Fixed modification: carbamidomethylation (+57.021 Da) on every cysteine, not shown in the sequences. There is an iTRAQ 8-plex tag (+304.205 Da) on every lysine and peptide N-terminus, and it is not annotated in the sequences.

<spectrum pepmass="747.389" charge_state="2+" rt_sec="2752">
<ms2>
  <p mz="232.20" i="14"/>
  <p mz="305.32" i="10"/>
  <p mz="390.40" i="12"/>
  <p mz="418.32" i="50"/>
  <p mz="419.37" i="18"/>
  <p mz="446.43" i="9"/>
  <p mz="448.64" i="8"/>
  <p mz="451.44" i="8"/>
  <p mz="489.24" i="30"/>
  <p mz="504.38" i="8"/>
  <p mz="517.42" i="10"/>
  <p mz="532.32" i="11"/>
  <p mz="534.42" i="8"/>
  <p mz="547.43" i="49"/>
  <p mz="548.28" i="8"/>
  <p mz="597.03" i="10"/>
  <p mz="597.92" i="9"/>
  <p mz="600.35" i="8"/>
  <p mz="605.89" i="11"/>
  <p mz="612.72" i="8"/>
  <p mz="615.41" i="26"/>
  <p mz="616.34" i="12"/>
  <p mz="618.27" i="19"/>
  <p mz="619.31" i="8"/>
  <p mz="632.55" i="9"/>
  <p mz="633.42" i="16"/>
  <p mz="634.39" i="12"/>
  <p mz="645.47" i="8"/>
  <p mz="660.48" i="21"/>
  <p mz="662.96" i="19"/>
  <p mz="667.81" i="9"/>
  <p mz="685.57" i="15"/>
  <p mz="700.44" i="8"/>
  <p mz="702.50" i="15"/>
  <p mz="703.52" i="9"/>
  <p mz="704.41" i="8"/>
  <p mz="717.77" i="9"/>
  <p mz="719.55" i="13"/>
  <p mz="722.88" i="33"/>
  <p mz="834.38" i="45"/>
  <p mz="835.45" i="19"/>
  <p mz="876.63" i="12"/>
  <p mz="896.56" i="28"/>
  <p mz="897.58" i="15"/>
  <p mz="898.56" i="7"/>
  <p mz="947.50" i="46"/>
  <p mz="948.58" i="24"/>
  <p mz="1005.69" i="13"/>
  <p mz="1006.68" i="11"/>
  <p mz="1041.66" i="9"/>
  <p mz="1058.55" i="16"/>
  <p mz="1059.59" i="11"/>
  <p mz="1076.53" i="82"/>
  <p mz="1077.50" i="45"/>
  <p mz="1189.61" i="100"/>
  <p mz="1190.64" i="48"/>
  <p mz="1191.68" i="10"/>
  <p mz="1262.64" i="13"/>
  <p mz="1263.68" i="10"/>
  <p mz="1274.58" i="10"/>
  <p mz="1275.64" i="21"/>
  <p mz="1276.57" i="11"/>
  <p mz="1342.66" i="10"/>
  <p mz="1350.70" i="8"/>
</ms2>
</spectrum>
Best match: IELSEEGAEGR
How sure: high
Modified residues: only the fixed ones | Intensity explained: 50% | Measured neutral mass: 1492.763 Da
Fragment ions: y2 at 232.20; a1 at 390.40; b1 at 418.32; b1 isotope at 419.37; y5 at 489.24; b2 at 547.43; b2 isotope at 548.28; y6-18 at 600.35; y6 at 618.27; y6 isotope at 619.31; a3 at 632.55; b3 at 660.48; a4 at 719.55; y8 at 834.38; y8 isotope at 835.45; b5 at 876.63; y9 at 947.50; y9 isotope at 948.58; b6 at 1005.69; y10-18 at 1058.55; y10-18 isotope at 1059.59; y10 at 1076.53; y10 isotope at 1077.50; b9 at 1262.64; b9 isotope at 1263.68

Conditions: The sample is from Rattus rattus. The sample: material: INS-1E insulinoma cells; strain: INS-1E. Proteins were digested with trypsin. How were the spectra acquired? On LTQ Orbitrap Velos, using CID. The fragment scans are low resolution (about ±0.5 m/z).